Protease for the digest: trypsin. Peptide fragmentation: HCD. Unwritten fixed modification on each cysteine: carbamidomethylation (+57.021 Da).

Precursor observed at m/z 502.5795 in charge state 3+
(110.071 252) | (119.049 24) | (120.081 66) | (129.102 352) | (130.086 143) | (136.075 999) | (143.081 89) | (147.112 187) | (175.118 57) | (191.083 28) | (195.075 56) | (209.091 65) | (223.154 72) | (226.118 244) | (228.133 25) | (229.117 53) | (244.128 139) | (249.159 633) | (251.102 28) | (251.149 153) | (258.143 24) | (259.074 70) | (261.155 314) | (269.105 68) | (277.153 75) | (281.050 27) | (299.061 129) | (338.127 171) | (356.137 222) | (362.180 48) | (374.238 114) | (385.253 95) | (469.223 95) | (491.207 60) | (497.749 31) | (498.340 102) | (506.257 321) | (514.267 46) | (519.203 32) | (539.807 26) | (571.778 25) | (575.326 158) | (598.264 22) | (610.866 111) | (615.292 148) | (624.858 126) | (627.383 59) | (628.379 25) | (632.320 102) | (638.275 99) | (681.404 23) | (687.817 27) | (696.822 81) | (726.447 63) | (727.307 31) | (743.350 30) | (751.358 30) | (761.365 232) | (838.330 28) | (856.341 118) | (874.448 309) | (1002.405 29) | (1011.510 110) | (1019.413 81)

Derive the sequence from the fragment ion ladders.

The 3+ precursor at m/z 502.5795 corresponds to a neutral mass of 1504.717 Da.

Series: y; read from: C-terminus; start: water plus a proton (19.018):
y1 147.112: +128.094 = K
y2 261.155: +114.043 = N
y3 374.238: +113.083 = L/I
y5 632.320: +258.082 = a gap consistent with E + E
y6 761.365: +129.045 = E
y7 874.448: +113.083 = L/I
y8 1011.510: +137.062 = H
The whole peptide (MH+) lies 494.21 above the last y ion, matching residues left unassigned

What the steps support is <494.21>HLE<258.082>LNK; they leave the rest open. Each L may be isoleucine.

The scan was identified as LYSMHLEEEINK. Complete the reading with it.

Gap 494.21 -> LYSM (494.220)
Gap 258.082 -> EE (258.085)
Its calculated mass is 1504.723 Da, and the precursor gives 1504.717.

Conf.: almost certain, 99%
Interpreted peaks:
110.071	imm(H)
129.102	y1-H2O
130.086	y1-NH3
136.075	imm(Y)
147.112	y1
223.154	HL-CO internal
228.133	IN internal
244.128	y2-NH3
249.159	a2
251.102	YS internal
251.149	HL internal
261.155	y2
269.105	MH internal
277.153	b2
338.127	SMH-H2O internal
356.137	SMH internal
374.238	y3
469.223	SMHL internal
506.257	y8++
519.203	YSMH internal
571.778	y9++
615.292	y10++
632.320	y5
687.817	y11-H2O++
696.822	y11++
743.350	y6-H2O
761.365	y6
874.448	y7
1011.510	y8